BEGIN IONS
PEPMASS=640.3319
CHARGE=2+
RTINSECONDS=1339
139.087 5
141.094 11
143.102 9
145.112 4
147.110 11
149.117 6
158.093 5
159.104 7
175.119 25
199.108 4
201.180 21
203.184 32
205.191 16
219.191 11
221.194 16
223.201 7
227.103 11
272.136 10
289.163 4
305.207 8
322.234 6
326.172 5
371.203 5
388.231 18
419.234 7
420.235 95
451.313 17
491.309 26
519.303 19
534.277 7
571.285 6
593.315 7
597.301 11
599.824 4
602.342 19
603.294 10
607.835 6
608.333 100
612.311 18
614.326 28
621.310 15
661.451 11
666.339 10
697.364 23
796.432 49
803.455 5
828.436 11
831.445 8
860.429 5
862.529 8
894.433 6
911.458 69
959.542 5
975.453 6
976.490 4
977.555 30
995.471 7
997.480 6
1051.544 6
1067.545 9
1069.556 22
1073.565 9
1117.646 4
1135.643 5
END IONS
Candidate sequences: {"(itraq8)-DVM(ox)PEVNR": "very strong"}
PTMs: an iTRAQ 8-plex tag on the N-terminus and oxidation on M3
Precursor error: -4.1 ppm
Backbone bonds with an ion: 6 of 7
Measured neutral mass: 1278.649 Da
Stretches of unproven order: P4-E5
Marked peaks: 175.12 = y1; 289.16 = y2; 388.23 = y3; 614.33 = y5; 860.43 = y7; 420.24 = b1; 519.30 = b2; 666.34 = b3; 158.09 = y1-NH3; 272.14 = y2-NH3; 371.20 = y3-NH3; 597.30 = y5-NH3; 697.36 = y6-CH4SO; 796.43 = y7-CH4SO; 602.34 = b3-CH4SO; 828.44 = b5-CH4SO; 491.31 = a2; 608.33 = prec-CH4SO++; 326.17 = internal PEV

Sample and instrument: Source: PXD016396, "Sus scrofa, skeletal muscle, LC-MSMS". The sample material stems from Sus scrofa domesticus. Sample details: run type: fraction series; strain: Duroc x Landrace x Large White crossbred; material: longissimus dorsi skeletal muscle; multiplexed diets: control (1.31% lysine), lysine deficiency (0.83% lysine), lysine rescue, pooled reference; fraction: 8. Protease used: trypsin. Mass spectrometer: Orbitrap Fusion. Fragmentation method: HCD.